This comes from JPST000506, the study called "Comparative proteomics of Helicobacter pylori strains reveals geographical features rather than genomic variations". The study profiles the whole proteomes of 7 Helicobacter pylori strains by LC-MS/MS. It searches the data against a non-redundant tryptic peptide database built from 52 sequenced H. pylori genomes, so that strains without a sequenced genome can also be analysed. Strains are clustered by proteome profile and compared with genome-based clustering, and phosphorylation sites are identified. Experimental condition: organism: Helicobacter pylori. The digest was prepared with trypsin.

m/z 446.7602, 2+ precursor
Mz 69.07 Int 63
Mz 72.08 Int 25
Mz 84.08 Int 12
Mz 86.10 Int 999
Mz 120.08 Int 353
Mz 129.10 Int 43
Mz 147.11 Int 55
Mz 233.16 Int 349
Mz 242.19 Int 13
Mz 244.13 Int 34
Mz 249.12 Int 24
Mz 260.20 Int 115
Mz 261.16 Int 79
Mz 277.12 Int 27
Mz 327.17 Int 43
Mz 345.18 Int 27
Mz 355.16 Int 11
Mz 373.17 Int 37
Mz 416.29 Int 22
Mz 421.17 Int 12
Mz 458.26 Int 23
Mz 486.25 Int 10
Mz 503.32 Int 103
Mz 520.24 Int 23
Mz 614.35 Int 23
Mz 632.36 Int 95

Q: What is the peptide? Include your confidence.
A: IFESGVIK (confidence 0.99)

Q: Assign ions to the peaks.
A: imm(V) 72.08 | imm(K-NH3) 84.08 | imm(L/I) 86.10 | imm(F) 120.08 | y1-H2O 129.10 | y1 147.11 | a2 233.16 | y2-H2O 242.19 | internal SGV 244.13 | internal FE-CO 249.12 | y2 260.20 | b2 261.16 | internal FE 277.12 | internal ESGV 373.17 | y4 416.29 | internal FESG 421.17 | y5 503.32 | y6-H2O 614.35 | y6 632.36

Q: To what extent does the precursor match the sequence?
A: Taking 446.7606 as the calculated m/z, the error equals -0.8 ppm.

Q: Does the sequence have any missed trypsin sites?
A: No.

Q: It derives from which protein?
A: Disulfide isomerase (BB468_05065, A0AB36S394, Helicobacter pylori), residues 248 to 255; it is shared, with other genes numbering 32.